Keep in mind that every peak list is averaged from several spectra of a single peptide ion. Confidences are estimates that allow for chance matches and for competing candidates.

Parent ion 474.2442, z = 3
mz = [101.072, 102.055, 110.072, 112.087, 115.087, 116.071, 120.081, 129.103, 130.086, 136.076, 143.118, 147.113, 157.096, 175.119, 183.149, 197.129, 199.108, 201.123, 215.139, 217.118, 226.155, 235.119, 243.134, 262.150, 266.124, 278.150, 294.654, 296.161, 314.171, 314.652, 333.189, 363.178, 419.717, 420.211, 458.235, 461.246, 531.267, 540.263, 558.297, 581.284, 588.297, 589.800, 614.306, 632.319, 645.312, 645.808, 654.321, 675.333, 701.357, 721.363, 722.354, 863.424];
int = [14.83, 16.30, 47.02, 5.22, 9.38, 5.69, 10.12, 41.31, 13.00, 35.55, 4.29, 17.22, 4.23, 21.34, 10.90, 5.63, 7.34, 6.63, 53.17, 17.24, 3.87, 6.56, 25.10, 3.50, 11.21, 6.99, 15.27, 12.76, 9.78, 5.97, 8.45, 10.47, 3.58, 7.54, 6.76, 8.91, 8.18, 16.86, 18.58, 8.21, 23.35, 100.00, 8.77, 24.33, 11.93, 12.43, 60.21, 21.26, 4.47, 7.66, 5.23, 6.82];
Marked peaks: 175.119 -> y1, 262.150 -> y2, 333.189 -> y3, 461.246 -> y4, 558.297 -> y5, 721.363 -> y6, 540.263 -> y9 2+, 589.800 -> y10 2+, 654.321 -> y11 2+, 243.134 -> b2, 863.424 -> b7, 581.284 -> y10-NH3 2+, 645.312 -> y11-H2O 2+, 645.808 -> y11-NH3 2+, 215.139 -> a2, 458.235 -> int. VSRD, 101.072 -> Q immonium, 102.055 -> E immonium, 112.087 -> R-NH3 immonium, 136.076 -> Y immonium
Proposed sequence: LEVSRDYPQASR (99%)
Elemental formula: C60H97N19O21; Matched intensity: 53%; Backbone bonds with an ion: 9 of 11; Protein's organism: Escherichia coli

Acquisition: The sample originates from Escherichia coli. Fragmentation was done with HCD.